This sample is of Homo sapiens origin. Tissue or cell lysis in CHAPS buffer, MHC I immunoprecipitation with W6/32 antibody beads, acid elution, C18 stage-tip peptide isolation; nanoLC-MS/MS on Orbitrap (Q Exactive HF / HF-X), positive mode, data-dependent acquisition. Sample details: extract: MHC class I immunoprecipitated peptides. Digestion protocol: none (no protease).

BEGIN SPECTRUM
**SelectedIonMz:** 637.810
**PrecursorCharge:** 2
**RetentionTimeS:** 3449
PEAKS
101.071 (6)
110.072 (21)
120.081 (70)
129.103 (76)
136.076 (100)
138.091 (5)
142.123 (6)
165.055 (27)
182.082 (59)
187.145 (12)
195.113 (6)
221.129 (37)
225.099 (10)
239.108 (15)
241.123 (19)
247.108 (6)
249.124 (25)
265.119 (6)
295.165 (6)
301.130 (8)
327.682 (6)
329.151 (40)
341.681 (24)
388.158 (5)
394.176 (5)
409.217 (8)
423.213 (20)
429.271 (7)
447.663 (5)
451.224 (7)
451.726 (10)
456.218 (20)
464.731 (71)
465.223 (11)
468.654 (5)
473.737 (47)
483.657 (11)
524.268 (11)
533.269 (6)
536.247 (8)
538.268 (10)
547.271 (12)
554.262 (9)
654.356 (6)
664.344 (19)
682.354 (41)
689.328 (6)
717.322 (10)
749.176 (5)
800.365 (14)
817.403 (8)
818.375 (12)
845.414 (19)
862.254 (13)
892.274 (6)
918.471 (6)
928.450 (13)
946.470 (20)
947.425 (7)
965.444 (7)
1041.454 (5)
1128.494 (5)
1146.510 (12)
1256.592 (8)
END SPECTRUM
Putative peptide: KSELSHYTFY
Assignment confidence: 0.99
Next best: none
Molecular formula: C60H83N13O18
Explained intensity: 64%
Bond coverage: 5 of 9
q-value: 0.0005
Taxon: Homo sapiens
Peak identities: H immonium 110.072, F immonium 120.081, Y immonium 136.076, y1 182.082, int(TF-CO) 221.129, int(SH) 225.099, int(YT-H2O) 247.108, int(TF) 249.124, int(YT) 265.119, int(HY) 301.130, y2 329.151, b6++ 341.681, b7++ 423.213, b8-H2O++ 464.731, b8-NH3++ 465.223, b8++ 473.737, b9-H2O++ 538.268, b9++ 547.271, a6 654.356, b6-H2O 664.344, b6 682.354, b7 845.414, a8 918.471, b8-H2O 928.450, b8 946.470, y9-H2O 1128.494, y9 1146.510